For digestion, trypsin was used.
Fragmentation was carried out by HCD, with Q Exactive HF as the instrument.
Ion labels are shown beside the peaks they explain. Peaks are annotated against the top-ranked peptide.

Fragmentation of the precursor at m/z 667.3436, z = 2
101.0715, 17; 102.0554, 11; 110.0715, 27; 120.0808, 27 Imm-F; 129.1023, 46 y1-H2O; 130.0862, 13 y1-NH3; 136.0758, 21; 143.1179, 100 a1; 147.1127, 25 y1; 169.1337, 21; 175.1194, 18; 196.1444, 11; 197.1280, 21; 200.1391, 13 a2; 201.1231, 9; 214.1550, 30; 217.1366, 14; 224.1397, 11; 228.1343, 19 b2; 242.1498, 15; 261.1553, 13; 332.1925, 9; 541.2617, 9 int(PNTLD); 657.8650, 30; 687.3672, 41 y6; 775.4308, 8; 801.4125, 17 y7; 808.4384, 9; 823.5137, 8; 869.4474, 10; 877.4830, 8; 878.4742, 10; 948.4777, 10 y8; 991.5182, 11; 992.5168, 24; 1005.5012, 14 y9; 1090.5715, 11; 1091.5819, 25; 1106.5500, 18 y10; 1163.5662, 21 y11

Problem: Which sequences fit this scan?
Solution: (cam)-LGTGFNPNTLDK
P(correct): 85%